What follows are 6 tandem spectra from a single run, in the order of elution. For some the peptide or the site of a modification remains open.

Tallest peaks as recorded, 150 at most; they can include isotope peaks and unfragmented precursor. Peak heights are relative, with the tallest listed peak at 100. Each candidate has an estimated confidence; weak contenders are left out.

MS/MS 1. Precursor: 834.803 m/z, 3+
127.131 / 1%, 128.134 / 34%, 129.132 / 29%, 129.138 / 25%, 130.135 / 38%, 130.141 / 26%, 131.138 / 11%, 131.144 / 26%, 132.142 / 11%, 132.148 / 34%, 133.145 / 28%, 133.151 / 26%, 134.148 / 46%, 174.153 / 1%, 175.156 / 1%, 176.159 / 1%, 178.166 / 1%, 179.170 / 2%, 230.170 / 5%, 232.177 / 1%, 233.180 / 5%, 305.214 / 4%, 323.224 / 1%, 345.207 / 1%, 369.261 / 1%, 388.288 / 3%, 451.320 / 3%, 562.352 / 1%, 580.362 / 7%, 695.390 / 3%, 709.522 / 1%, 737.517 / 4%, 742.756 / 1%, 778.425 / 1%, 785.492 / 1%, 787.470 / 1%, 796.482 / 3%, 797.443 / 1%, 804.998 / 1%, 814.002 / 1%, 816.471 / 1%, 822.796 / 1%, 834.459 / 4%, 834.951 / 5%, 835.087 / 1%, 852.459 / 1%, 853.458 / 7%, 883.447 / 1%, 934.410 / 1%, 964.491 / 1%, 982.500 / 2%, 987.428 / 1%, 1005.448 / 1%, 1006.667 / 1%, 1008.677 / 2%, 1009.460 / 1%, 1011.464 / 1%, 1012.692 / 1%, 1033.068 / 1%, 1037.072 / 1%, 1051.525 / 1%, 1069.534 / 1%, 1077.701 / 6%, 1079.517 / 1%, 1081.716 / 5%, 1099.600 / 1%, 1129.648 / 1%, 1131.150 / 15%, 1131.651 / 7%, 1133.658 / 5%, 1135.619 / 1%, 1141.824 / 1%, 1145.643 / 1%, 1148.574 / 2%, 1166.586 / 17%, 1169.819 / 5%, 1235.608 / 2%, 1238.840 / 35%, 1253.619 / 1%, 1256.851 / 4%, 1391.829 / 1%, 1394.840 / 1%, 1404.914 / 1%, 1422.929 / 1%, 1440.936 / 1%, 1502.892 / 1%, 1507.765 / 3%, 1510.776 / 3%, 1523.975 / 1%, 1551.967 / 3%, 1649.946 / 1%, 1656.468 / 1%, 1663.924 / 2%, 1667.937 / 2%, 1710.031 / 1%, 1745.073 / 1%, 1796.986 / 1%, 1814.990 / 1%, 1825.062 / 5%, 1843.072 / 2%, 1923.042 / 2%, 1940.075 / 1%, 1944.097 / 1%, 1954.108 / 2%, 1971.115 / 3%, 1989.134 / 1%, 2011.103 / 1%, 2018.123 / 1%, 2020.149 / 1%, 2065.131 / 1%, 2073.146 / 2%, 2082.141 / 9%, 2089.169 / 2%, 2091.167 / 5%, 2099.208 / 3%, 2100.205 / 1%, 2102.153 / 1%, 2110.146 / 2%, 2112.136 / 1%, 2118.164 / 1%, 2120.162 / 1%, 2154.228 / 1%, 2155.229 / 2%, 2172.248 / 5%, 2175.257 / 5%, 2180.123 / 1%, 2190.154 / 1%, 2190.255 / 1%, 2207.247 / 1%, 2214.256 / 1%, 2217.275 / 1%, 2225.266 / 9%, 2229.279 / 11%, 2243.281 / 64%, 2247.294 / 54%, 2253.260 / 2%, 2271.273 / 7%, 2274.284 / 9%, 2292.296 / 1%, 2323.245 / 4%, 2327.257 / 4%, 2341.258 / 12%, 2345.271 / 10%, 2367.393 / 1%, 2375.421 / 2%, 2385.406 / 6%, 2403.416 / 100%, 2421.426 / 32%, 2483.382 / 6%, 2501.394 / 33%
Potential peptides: {"(tmtpro)-K(tmtpro)K(tmtpro)S(ph)PSEGTDEK(tmtpro)": "98%"}
Ion assignments: 134.148 = tag reporter, 130.135 = tag reporter, 1238.840 = b_3-98, 132.148 = tag reporter, 128.134 = tag reporter, 129.132 = tag reporter, 133.145 = tag reporter, 130.141 = tag reporter, 133.151 = tag reporter, 131.144 = tag reporter, 129.138 = tag reporter, 1166.586 = y_8, 132.142 = tag reporter, 131.138 = tag reporter, 853.458 = y_5, 580.362 = y_2, 1825.062 = b_9-98, 1169.819 = b_2, 305.214 = cleaved tag, 737.517 = b_1, 451.320 = y_1, 1551.967 = b_6-98, 695.390 = y_3, 982.500 = y_6, 1954.108 = b_10-98, 1235.608 = y_9-98, 1923.042 = b_9, 1148.574 = y_8-18, 1502.892 = b_5-18, 1649.946 = b_6, 1422.929 = b_5-98, 562.352 = y_2-18, 964.491 = y_6-18, 1141.824 = a_2, 1069.534 = y_7, 804.998 = b_7-98(2+), 816.471 = b_6-18(2+), 1710.031 = b_8-98, 709.522 = a_1, 883.447 = y_10(2+), 127.131 = tag reporter, 369.261 = b_1(2+), 1051.525 = y_7-18, 778.425 = y_4-18

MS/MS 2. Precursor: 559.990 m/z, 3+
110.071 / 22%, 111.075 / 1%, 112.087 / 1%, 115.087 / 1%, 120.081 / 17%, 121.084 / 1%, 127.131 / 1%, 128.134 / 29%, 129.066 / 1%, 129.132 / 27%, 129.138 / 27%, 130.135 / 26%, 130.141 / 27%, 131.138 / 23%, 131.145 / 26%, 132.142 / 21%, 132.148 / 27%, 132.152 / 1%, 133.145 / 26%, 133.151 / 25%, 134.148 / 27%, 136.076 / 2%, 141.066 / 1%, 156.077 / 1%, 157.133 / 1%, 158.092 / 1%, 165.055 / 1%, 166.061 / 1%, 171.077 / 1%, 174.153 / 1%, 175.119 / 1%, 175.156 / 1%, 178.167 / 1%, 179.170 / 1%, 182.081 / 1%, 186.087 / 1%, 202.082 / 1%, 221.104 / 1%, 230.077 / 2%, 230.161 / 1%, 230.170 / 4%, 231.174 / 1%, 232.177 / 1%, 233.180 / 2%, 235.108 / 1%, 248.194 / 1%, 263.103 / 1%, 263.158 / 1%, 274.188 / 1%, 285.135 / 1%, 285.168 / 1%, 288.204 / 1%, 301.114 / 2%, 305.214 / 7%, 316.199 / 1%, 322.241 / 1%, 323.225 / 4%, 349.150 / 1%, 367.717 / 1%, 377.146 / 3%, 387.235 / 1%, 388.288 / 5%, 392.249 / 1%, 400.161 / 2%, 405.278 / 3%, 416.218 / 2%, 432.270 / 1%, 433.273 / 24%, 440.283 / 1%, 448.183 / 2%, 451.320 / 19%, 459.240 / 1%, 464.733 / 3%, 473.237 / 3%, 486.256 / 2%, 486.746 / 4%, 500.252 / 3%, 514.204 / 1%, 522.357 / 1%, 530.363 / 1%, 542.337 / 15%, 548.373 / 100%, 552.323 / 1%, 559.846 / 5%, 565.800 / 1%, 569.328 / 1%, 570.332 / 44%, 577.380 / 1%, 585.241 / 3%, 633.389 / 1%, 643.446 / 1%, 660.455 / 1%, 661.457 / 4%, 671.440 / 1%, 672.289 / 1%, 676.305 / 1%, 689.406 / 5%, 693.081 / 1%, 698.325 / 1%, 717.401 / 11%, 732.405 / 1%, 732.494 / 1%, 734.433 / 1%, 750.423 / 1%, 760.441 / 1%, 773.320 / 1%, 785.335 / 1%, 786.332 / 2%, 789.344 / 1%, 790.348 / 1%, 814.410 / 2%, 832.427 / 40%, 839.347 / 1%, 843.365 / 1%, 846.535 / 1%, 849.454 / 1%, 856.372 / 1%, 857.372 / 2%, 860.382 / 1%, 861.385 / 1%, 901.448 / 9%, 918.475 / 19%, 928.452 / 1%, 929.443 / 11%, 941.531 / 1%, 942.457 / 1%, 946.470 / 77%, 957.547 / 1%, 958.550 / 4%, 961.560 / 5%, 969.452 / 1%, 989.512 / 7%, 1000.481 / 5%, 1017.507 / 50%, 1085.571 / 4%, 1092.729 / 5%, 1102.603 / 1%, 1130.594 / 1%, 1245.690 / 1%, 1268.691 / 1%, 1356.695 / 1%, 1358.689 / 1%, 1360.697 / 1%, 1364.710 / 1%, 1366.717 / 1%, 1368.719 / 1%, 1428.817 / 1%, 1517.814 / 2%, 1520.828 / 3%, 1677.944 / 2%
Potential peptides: {"(tmtpro)-QHFN(deam)NALPK(tmtpro)": "85%", "(tmtpro)-QHFNN(deam)ALPK(tmtpro)": "15%"}
Ion assignments for the leading candidate: 548.373 = y_2, 946.470 = b_5, 1017.507 = b_6, 570.332 = b_2, 832.427 = b_4, 128.134 = tag reporter, 129.132 = tag reporter, 134.148 = tag reporter, 132.148 = tag reporter, 130.141 = tag reporter, 129.138 = tag reporter, 133.145 = tag reporter, 130.135 = tag reporter, 131.145 = tag reporter, 133.151 = tag reporter, 433.273 = b_1, 131.138 = tag reporter, 110.071 = Imm-H, 132.142 = tag reporter, 918.475 = a_5, 451.320 = y_1, 120.081 = Imm-F, 542.337 = a_2, 929.443 = b_5-17, 717.401 = b_3, 989.512 = a_6, 305.214 = cleaved tag, 689.406 = a_3, 961.560 = y_6, 1000.481 = b_6-17, 661.457 = y_3, 500.252 = b_6-18(2+), 464.733 = b_5-18(2+), 377.146 = internal FN(deam)N, 405.278 = a_1, 301.114 = internal N(deam)NA, 448.183 = internal FN(deam)NA, 230.077 = internal N(deam)N, 814.410 = b_4-18, 400.161 = internal HFN(deam), 263.103 = internal FN(deam), 1130.594 = b_7, 732.494 = y_4, 514.204 = internal HFN(deam)N, 186.087 = internal NA, 285.135 = internal HF, 530.363 = y_2-18, 121.084 = Imm-F+i, 846.535 = y_5, 111.075 = Imm-H+i, 158.092 = internal NA-28, 1102.603 = a_7, 235.108 = internal FN(deam)-28, 127.131 = tag reporter, 565.800 = b_7(2+), 1245.690 = y_8, 552.323 = b_2-18, 643.446 = y_3-18, 202.082 = internal N(deam)N-28, 132.152 = tag reporter, 928.452 = b_5-18

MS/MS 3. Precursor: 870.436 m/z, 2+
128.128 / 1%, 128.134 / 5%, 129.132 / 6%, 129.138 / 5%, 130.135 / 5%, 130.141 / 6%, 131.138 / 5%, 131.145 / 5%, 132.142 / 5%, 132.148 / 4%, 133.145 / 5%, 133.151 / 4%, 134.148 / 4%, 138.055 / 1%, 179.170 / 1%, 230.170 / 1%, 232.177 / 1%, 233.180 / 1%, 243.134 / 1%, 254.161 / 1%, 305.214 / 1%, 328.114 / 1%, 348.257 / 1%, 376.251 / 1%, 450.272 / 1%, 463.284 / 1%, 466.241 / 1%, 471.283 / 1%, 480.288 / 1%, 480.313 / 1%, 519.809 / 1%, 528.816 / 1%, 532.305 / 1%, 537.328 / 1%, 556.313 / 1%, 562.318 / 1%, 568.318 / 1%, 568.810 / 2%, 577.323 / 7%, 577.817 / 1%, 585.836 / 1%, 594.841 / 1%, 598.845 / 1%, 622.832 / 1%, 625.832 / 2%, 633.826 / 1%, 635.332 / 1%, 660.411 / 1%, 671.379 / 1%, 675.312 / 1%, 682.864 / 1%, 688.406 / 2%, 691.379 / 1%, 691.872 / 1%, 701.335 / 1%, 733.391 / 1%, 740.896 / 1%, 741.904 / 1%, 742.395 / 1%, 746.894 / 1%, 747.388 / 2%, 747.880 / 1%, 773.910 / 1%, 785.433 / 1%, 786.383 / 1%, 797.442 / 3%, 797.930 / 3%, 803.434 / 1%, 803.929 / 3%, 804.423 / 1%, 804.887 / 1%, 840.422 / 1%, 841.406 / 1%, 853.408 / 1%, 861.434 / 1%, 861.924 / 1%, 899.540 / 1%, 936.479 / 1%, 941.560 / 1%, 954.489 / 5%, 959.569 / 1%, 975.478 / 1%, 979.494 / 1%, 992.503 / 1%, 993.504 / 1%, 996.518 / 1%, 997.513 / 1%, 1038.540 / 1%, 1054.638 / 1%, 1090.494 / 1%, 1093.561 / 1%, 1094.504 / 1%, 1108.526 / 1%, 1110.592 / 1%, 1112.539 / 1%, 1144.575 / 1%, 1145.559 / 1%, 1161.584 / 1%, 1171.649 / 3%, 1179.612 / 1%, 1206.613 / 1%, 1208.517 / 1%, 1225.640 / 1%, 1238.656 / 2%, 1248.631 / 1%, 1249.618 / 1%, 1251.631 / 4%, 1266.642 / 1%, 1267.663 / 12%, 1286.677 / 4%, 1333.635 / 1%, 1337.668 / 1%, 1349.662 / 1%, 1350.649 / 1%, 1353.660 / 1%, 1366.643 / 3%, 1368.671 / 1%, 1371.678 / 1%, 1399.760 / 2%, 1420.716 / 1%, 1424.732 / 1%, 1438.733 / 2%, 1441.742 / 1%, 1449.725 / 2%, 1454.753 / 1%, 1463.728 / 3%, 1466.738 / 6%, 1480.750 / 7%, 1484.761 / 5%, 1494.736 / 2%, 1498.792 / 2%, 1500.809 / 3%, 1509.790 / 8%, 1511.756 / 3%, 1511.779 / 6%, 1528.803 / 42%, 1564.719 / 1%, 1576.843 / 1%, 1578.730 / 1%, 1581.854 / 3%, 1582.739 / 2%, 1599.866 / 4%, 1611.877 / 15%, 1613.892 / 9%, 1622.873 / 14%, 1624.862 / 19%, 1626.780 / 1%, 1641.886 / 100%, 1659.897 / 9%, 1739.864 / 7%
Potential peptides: {"(tmtpro)-ASS(ph)RPRPDDLEI": "45%", "(tmtpro)-AS(ph)SRPRPDDLEI": "45%"}
Ion assignments for the leading candidate: 577.323 = b_8-98(2+), 1739.864 = p, 129.132 = tag reporter, 130.141 = tag reporter, 954.489 = y_8, 132.142 = tag reporter, 130.135 = tag reporter, 131.138 = tag reporter, 129.138 = tag reporter, 128.134 = tag reporter, 131.145 = tag reporter, 133.145 = tag reporter, 132.148 = tag reporter, 1251.631 = b_8, 133.151 = tag reporter, 134.148 = tag reporter, 1366.643 = b_9, 688.406 = b_4-98, 376.251 = b_1, 471.283 = b_6-98(2+), 691.379 = b_10-98(2+), 1110.592 = y_9, 532.305 = b_3-98, 861.924 = p-17(2+), 786.383 = b_4, 701.335 = y_6, 1266.642 = y_11-98, 463.284 = b_2, 804.887 = b_11(2+), 305.214 = cleaved tag, 1179.612 = y_10-98, 348.257 = a_1, 840.422 = y_7-17, 936.479 = y_8-18, 941.560 = b_6-98, 861.434 = p-18(2+), 519.809 = b_7-98(2+), 1093.561 = y_9-17, 633.826 = y_11-98(2+), 675.312 = b_9-17(2+), 243.134 = y_2-18, 128.128 = tag reporter

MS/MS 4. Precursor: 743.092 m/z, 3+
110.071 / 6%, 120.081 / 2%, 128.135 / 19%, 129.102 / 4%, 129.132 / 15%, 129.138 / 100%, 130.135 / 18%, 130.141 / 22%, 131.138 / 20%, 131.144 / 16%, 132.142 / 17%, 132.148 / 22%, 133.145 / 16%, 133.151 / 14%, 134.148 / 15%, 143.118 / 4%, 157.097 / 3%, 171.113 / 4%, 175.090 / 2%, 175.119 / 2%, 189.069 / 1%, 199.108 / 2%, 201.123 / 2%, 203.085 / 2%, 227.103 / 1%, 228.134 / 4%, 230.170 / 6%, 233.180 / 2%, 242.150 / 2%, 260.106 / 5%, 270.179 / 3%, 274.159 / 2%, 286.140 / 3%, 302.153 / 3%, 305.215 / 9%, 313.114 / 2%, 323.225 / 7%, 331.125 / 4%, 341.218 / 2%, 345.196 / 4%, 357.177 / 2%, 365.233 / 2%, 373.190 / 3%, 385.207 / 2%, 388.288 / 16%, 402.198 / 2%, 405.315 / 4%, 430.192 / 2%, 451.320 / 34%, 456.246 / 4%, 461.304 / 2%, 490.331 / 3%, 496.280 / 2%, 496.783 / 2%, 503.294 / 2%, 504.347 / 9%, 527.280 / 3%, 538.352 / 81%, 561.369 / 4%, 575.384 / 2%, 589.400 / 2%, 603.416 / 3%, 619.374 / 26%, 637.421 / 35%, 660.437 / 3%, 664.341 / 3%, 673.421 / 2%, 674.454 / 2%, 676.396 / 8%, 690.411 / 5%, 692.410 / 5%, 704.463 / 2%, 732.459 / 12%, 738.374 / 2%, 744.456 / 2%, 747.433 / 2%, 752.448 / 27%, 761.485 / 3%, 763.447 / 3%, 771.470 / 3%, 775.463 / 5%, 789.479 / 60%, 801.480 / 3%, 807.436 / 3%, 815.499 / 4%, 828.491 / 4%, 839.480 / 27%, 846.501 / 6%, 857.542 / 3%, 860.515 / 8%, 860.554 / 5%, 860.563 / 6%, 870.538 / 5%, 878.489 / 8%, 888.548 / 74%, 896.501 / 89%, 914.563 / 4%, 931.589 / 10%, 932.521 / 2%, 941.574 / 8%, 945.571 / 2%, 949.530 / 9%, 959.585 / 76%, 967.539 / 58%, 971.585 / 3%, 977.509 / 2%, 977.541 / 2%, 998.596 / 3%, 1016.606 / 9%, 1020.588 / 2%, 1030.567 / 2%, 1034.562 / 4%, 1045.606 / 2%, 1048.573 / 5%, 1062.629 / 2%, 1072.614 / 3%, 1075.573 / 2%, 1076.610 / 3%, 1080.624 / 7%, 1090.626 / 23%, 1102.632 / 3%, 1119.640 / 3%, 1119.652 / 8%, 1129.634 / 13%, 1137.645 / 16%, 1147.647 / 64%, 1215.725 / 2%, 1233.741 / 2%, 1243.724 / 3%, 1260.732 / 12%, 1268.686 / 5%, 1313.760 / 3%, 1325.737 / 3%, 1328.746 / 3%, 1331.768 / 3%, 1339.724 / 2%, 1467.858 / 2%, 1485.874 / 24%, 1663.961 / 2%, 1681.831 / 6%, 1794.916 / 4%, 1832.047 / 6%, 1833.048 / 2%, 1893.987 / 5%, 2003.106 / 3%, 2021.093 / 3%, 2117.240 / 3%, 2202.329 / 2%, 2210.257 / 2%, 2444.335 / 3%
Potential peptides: {"K(tmtpro)ADIGVAMGIAGSDVSK(tmtpro)": "99%"}
Ion assignments: 129.138 = tag reporter, 896.501 = y_6, 538.352 = y_2, 959.585 = b_7, 888.548 = b_6, 1147.647 = b_9, 789.479 = b_5, 967.539 = y_7, 637.421 = y_3, 451.320 = y_1, 839.480 = y_5, 752.448 = y_4, 619.374 = b_3, 1090.626 = b_8, 130.141 = tag reporter, 132.148 = tag reporter, 131.138 = tag reporter, 128.135 = tag reporter, 130.135 = tag reporter, 132.142 = tag reporter, 131.144 = tag reporter, 133.145 = tag reporter, 1137.645 = y_9, 134.148 = tag reporter, 129.132 = tag reporter, 133.151 = tag reporter, 1129.634 = b_9-18, 732.459 = b_4, 1260.732 = b_10, 931.589 = a_7, 949.530 = y_7-18, 504.347 = b_2, 305.215 = cleaved tag, 1119.652 = a_9, 878.489 = y_6-18, 941.574 = b_7-18, 1080.624 = y_8, 260.106 = internal AMG, 860.554 = a_6, 1268.686 = y_10, 870.538 = b_6-18, 331.125 = internal AGSD, 143.118 = internal IG-28, 405.315 = a_1, 129.102 = internal GV-28, 171.113 = internal IG, 228.134 = internal GVA, 1313.760 = b_11-18, 373.190 = internal AMGI, 286.140 = internal DIG, 302.153 = internal VAM, 1072.614 = b_8-18, 1331.768 = b_11, 761.485 = a_5, 771.470 = b_5-18, 1119.640 = y_9-18, 270.179 = internal IGV, 157.097 = internal GV, 203.085 = internal AM, 357.177 = internal ADIG, 1339.724 = y_11, 385.207 = internal DIGV, 242.150 = internal GIA, 341.218 = internal IGVA, 1062.629 = a_8, 704.463 = a_4, 175.090 = internal AM-28, 189.069 = internal MG

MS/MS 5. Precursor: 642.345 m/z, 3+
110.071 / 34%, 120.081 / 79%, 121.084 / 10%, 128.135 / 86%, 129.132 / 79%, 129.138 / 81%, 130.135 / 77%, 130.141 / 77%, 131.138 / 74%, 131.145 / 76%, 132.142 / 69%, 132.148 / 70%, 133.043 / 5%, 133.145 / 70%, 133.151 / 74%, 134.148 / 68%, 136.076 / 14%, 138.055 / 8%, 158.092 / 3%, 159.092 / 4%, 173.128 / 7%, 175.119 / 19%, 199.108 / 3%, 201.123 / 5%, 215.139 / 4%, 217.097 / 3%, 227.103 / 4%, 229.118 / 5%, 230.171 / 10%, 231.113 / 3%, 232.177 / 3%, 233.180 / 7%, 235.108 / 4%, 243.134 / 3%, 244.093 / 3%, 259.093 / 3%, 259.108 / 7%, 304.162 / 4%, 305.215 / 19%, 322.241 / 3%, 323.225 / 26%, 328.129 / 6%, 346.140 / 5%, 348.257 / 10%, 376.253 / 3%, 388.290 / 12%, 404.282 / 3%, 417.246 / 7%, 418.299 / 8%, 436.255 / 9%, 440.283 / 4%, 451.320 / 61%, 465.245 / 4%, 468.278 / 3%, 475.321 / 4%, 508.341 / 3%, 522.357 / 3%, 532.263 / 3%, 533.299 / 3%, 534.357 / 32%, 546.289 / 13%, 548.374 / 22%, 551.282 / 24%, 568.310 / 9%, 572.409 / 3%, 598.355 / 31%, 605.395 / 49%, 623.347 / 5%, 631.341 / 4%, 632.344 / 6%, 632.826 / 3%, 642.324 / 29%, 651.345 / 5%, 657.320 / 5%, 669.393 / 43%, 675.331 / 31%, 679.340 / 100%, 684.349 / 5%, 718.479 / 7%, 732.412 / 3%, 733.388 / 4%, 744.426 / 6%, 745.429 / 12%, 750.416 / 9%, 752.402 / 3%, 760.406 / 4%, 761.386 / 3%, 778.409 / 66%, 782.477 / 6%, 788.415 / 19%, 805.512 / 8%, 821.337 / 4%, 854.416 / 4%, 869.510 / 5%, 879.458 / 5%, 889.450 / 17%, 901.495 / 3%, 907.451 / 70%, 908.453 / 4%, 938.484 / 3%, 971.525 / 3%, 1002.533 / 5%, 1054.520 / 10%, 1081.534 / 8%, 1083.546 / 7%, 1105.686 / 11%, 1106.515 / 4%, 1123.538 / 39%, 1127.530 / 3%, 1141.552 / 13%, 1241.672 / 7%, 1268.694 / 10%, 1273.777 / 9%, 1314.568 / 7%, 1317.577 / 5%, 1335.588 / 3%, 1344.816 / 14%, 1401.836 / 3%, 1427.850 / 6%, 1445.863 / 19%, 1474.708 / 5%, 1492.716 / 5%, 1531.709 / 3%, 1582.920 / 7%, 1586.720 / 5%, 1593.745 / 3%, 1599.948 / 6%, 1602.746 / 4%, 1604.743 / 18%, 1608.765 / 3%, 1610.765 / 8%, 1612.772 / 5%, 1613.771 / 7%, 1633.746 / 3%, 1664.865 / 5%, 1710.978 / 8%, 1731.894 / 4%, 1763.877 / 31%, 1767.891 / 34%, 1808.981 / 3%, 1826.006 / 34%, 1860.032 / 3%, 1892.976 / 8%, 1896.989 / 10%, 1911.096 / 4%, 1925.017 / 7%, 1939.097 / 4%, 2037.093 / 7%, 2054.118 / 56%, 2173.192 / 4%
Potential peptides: {"(tmtpro)-MDQVEFSIAM(ox)K(tmtpro) via the M+2 peak": "99%"}
Ion assignments: 679.340 = b_3, 128.135 = tag reporter, 129.138 = tag reporter, 129.132 = tag reporter, 120.081 = Imm-F, 130.135 = tag reporter, 130.141 = tag reporter, 131.145 = tag reporter, 133.151 = tag reporter, 131.138 = tag reporter, 133.145 = tag reporter, 132.148 = tag reporter, 907.451 = b_5, 132.142 = tag reporter, 134.148 = tag reporter, 778.409 = b_4, 451.320 = y_1, 605.395 = y_3-64, 669.393 = y_3, 1123.538 = b_7-18, 534.357 = y_2-64, 598.355 = y_2, 551.282 = b_2, 305.215 = cleaved tag, 1141.552 = b_7, 1054.520 = b_6, 121.084 = Imm-F+i, 436.255 = b_1, 750.416 = a_4, 805.512 = y_5-64, 718.479 = y_4-64, 782.477 = y_4, 869.510 = y_5, 651.345 = a_3, 879.458 = a_5, 908.453 = b_5+i, 761.386 = b_4-17

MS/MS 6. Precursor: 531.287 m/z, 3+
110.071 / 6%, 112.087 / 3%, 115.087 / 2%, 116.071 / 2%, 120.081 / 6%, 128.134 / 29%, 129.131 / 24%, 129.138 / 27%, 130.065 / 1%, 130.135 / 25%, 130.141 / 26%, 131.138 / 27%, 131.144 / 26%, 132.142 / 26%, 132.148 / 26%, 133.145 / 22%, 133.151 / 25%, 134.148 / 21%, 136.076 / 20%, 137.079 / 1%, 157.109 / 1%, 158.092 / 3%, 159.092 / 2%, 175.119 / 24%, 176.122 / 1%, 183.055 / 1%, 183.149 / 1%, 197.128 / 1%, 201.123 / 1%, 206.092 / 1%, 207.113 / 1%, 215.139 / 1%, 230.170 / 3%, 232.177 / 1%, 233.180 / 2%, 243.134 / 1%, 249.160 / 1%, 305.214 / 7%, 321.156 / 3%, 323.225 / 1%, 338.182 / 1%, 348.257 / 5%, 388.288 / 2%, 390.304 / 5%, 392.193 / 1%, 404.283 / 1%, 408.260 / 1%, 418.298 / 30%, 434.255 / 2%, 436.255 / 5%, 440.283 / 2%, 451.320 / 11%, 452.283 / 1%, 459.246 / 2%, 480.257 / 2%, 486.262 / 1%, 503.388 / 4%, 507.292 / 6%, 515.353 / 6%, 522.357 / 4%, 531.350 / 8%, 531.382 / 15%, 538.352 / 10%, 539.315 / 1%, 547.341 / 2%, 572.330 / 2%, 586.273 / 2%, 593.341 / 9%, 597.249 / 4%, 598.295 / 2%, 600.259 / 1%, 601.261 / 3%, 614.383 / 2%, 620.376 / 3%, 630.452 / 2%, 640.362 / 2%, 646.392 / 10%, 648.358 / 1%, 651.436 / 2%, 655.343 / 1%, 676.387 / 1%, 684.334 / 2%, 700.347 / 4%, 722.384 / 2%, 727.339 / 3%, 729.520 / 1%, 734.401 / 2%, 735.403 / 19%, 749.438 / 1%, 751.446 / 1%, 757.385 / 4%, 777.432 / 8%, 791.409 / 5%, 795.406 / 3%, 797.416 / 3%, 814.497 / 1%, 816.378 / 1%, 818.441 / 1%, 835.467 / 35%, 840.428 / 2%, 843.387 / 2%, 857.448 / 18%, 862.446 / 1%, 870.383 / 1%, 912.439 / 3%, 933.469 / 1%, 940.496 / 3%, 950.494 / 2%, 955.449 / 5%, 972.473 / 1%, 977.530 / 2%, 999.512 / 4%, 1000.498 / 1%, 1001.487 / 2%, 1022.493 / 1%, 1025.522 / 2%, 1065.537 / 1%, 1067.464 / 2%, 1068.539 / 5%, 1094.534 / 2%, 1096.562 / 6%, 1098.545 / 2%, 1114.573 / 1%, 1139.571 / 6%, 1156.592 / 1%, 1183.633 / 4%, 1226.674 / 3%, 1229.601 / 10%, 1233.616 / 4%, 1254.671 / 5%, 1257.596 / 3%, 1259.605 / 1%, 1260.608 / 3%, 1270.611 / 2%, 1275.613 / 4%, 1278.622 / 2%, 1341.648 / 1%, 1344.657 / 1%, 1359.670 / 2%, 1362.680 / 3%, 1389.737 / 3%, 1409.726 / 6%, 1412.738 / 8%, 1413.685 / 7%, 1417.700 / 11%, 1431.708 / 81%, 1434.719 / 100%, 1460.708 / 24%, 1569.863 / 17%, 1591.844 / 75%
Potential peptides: {"(tmtpro)-MALDIEIAAYR plus a sodium ion in place of a proton (+21.982 Da), site not determined": "90%"}
Ion assignments: 1591.844 = p, 128.134 = tag reporter, 131.138 = tag reporter, 129.138 = tag reporter, 130.141 = tag reporter, 131.144 = tag reporter, 132.148 = tag reporter, 132.142 = tag reporter, 133.151 = tag reporter, 130.135 = tag reporter, 175.119 = y_1, 129.131 = tag reporter, 133.145 = tag reporter, 134.148 = tag reporter, 136.076 = Imm-Y, 735.403 = b_4, 857.448 = y_7, 593.341 = y_5, 305.214 = cleaved tag, 507.292 = b_2, 1139.571 = y_10-17, 1068.539 = y_9-17, 955.449 = y_8-17, 436.255 = b_1, 1254.671 = b_9, 999.512 = b_6, 1183.633 = b_8, 321.156 = y_2-17, 727.339 = y_6-17, 158.092 = y_1-17, 1226.674 = a_9, 112.087 = Imm-R-17, 620.376 = b_3, 840.428 = y_7-17, 480.257 = y_4, 972.473 = y_8, 137.079 = Imm-Y+i, 1156.592 = y_10, 392.193 = y_3-17, 176.122 = y_1+i, 338.182 = y_2, 157.109 = y_1-18, 408.260 = a_1

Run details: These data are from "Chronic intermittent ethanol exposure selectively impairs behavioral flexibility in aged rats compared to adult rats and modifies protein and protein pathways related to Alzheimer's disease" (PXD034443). This sample is of Rattus norvegicus origin. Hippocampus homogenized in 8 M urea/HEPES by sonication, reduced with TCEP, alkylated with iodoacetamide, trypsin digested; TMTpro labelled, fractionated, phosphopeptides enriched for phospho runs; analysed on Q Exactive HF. Sample conditions: material: hippocampus; time: aged (70 weeks old at start); tmt mix: ethanol gavage and water gavage rats; fraction: 4. Cleaved with trypsin. Acquisition instrument: Q Exactive HF.